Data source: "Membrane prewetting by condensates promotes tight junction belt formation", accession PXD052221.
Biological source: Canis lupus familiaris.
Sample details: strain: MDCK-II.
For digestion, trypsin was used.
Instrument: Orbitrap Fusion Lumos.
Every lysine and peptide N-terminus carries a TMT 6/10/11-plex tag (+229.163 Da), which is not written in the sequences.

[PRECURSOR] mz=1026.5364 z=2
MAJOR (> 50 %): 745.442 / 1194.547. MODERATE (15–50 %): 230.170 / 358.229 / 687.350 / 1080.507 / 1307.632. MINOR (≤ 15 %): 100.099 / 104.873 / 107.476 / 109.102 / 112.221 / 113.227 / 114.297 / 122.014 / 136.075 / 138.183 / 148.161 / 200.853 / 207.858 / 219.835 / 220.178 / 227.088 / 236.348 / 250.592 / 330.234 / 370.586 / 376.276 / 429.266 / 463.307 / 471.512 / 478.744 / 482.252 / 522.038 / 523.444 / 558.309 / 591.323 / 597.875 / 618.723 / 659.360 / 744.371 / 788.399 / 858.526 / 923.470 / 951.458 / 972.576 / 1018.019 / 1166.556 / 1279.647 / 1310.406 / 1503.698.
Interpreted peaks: 136.075 imm Y; 230.170 cleaved tag; 330.234 a1; 358.229 b1; 376.276 y1; 429.266 b2; 463.307 y2; 558.309 b3; 659.360 a4; 687.350 b4; 745.442 y5; 788.399 b5; 858.526 y6; 923.470 a6; 951.458 b6; 972.576 y7; 1018.019 prec-NH3 2+; 1080.507 b7; 1166.556 a8; 1194.547 b8; 1307.632 b9
Peptide call: QAEETYENIPGQSK - firm
Elemental formula: C83[13C]8H144N20[15N]2O31; Calculated mass: 2051.0577 Da; Mass error: +0.3 ppm; Matched intensity: 78%; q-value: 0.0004; Precursor neutral mass: 2051.058 Da; Order not fixed by the main ion series: P10-Q12